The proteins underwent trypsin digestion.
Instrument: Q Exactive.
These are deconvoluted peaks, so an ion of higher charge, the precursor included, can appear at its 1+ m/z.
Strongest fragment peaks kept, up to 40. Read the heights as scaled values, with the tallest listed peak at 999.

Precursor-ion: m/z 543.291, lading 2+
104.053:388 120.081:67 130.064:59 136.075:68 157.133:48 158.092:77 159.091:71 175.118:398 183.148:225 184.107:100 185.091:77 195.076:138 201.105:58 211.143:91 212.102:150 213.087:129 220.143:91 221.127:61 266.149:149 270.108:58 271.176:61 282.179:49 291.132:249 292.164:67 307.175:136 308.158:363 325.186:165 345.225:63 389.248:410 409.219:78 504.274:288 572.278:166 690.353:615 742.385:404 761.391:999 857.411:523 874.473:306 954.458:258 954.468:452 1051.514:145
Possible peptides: {"NPLAWDTIR": 0.99}
PTMs: none
Molecular formula: C49H76N14O14
Monoisotopic mass: 1084.5665 Da
Intensity explained: 56%
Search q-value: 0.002
Observed mass: 1084.567 Da
Peak assignments:
104.053:388[unassigned] 120.081:67[unassigned] 130.064:59[unassigned] 136.075:68[unassigned] 157.133:48[unassigned] 158.092:77[y1-NH3] 159.091:71[immonium W] 175.118:398[y1] 183.148:225[int. PL-CO] 184.107:100[a2] 185.091:77[unassigned] 195.076:138[b2-NH3] 201.105:58[unassigned] 211.143:91[int. PL] 212.102:150[b2] 213.087:129[unassigned] 220.143:91[unassigned] 221.127:61[unassigned] 266.149:149[unassigned] 270.108:58[unassigned] 271.176:61[y2-NH3] 282.179:49[int. PLA] 291.132:249[unassigned] 292.164:67[unassigned] 307.175:136[b3-H2O] 308.158:363[b3-NH3] 325.186:165[b3] 345.225:63[unassigned] 389.248:410[y3] 409.219:78[unassigned] 504.274:288[y4] 572.278:166[unassigned] 690.353:615[y5] 742.385:404[unassigned] 761.391:999[y6] 857.411:523[unassigned] 874.473:306[y7] 954.458:258[unassigned] 954.468:452[unassigned] 1051.514:145[unassigned]